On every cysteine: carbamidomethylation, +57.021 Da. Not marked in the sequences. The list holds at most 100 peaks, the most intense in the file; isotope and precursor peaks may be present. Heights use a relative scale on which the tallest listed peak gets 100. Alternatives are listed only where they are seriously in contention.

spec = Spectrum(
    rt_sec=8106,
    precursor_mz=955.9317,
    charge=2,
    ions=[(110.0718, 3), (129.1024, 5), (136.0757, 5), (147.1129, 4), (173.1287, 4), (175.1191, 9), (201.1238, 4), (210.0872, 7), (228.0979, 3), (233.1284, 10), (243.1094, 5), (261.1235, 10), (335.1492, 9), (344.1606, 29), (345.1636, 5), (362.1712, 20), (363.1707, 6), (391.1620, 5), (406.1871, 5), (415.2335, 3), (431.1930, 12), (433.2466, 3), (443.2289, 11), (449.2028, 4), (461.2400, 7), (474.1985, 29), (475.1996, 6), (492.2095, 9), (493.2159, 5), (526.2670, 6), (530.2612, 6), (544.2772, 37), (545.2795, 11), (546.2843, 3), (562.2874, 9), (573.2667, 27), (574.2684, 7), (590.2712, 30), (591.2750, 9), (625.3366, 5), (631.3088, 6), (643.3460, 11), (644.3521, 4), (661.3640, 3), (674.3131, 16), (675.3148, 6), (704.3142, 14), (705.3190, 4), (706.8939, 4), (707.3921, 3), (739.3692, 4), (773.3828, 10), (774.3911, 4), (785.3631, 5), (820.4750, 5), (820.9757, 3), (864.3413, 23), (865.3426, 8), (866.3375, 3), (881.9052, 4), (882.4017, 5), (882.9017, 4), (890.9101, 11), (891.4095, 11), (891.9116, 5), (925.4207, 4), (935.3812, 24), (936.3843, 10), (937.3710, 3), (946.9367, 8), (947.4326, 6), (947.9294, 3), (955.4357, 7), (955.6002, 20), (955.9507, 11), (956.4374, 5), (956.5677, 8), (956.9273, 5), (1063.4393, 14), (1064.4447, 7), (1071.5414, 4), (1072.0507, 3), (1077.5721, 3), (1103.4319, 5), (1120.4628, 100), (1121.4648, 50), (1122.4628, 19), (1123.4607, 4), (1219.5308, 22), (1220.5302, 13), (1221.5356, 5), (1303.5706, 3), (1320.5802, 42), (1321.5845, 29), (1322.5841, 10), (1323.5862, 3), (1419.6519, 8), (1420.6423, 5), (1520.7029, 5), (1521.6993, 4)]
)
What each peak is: y10 1120.46; y10 iso1 1121.46; y12 1320.58; y5 590.27; internal PYT-18 344.16; b4-18 474.20; y12 iso1 1321.58; b5-18 573.27; y8 935.38; y7 864.34; y11 1219.53; internal PYT 362.17; y10 iso2 1122.46; b6-18 674.31; y6 704.31; y9 1063.44; y11 iso1 1220.53; y16^2 890.91; y16^2 iso1 891.41; y8 iso1 936.38; internal PY-28 233.13; internal PY 261.12; y12 iso2 1322.58; b7-18 773.38; y5 iso1 591.28; y1 175.12; internal PYTVT 562.29; b4 492.21; y2 335.15; y7 iso1 865.34; y13 1419.65; y9 iso1 1064.44; internal PYTV 461.24; b5-18 iso1 574.27; b2-18 210.09; b4-18 iso1 475.20; b6-18 iso1 675.31; y16-17^2 882.40; y11 iso2 1221.54; b3 391.16; imm Y 136.08; y14 1520.70; y10-17 1103.43; y16^2 iso2 891.91; b4 iso1 493.22; y3 406.19; internal PYT-18 iso1 345.16; y6 iso1 705.32; y10 iso3 1123.46; y14 iso1 1521.70; y16-18^2 881.91; b7-18 iso1 774.39; internal TV 201.12; internal TV-28 173.13; y16-17^2 iso1 882.90; b12-18 1303.57; y12 iso3 1323.59; b2 228.10
Candidate: (+43.01)-SPYTVTVGQACNPSACR
Posterior probability: 0.99
Formula: C77H123N25O28S2
Intensity explained: 74%
Cleavages seen: 15 of 16
Organism: Homo sapiens
Order not shown by the fragments: P13-S14

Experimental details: Sample source (organism): Homo sapiens. The sample: material: cell line; strain: KURAMOCHI. The peptides come from proteins digested with trypsin. Note that fragmentation was by HCD.